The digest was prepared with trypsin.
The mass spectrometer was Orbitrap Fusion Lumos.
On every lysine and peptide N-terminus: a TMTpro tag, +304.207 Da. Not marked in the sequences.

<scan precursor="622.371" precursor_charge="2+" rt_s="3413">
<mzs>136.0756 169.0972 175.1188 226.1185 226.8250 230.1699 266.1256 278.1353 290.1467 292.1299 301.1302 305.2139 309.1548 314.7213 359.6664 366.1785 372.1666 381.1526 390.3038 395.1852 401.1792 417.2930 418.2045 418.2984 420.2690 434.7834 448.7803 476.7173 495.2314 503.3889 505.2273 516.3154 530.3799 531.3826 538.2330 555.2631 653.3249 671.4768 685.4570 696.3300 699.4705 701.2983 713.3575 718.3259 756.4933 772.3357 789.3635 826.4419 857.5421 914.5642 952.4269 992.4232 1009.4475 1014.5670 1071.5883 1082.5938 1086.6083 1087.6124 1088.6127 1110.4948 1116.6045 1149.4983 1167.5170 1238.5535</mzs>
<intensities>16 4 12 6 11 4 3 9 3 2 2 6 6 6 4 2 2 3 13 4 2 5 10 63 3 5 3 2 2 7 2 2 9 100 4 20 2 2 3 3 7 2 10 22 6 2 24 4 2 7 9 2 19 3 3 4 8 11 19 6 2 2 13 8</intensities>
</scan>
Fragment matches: 175.1188 (y1 +R), 713.3575 (y7), 826.4419 (y8 +L), 418.2984 (b1 +L), 531.3826 (b2 +L), 685.4570 (b4 +PG), 696.3300 (y7-NH3), 390.3038 (a1), 503.3889 (a2), 305.2139 (cleaved tag)
Rank 1: LLPGPTGER 95%
Modified residues: only the fixed ones | Molecular formula: C49[13C]7H95N13[15N]2O16 | Calculated mass: 1242.7257 Da | Explained intensity: 39% | Measured neutral mass: 1242.727 Da | Residues the ladder does not order: P3-G4, P5-E8
Likely also present: LIPAGTGYAYHQDR [z=3] - 290.1467 (y2), 418.2045 (y3), 555.2631 (y4), 699.4705 (b4), 718.3259 (y5), 756.4933 (b5), 789.3635 (y6), 857.5421 (b6), 914.5642 (b7), 952.4269 (y7), 1009.4475 (y8), 1110.4948 (y9), 1167.5170 (y10), 1238.5535 (y11)